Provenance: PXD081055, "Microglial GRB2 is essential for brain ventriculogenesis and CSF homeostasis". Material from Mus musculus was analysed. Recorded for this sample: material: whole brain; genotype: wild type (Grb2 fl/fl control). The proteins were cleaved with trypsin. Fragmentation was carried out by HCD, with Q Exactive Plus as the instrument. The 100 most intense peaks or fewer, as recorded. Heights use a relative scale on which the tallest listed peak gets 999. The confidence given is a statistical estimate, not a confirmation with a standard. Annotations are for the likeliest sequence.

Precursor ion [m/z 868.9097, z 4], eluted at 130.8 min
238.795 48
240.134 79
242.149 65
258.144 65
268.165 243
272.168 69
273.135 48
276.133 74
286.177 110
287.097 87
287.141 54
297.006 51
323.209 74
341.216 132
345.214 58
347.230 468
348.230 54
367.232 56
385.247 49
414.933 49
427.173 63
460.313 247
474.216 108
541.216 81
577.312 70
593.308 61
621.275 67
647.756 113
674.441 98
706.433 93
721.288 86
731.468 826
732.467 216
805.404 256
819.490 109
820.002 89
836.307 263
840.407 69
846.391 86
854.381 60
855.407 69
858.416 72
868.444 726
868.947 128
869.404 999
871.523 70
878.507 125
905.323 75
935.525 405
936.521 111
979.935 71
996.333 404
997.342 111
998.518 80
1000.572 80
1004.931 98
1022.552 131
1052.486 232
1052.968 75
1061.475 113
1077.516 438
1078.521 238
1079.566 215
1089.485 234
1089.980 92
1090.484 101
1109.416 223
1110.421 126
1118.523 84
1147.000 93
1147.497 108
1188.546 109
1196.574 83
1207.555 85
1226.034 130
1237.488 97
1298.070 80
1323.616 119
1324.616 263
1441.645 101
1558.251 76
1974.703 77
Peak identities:
mz,ion
240.134,b2-H2O
242.149,internal LQ
258.144,b2
347.230,y3
348.230,y3 iso1
385.247,internal GTLL
460.313,y4
474.216,b4
647.756,b11++
674.441,y6
721.288,b6
731.468,y7
732.467,y7 iso1
836.307,b7
871.523,y9-CH4SO
878.507,y8
935.525,y9
936.521,y9 iso1
996.333,b8
997.342,b8 iso1
1004.931,b17++
1022.552,y10
1052.968,b18-NH3++
1061.475,b18++
1079.566,y11
1109.416,b9
1110.421,b9 iso1
1147.000,b21++
1147.497,b21++ iso1
1226.034,b23++
1237.488,b10
1298.070,b25++
Match: KESESC[Carbamidomethyl]DC[Carbamidomethyl]LQGFQ[Deamidated]LTHSLGGGTGSGM[Oxidation]GTLLISK
Probability correct: 65%
Alternative assignments: KESESC[Carbamidomethyl]DC[Carbamidomethyl]LQGFQLTHSLGGGTGSGM[Oxidation]GTLLISK picked at isotope +1, 25%
Deamidation and a 13C precursor both add about 1 Da.
Neutral mass: 3471.610 Da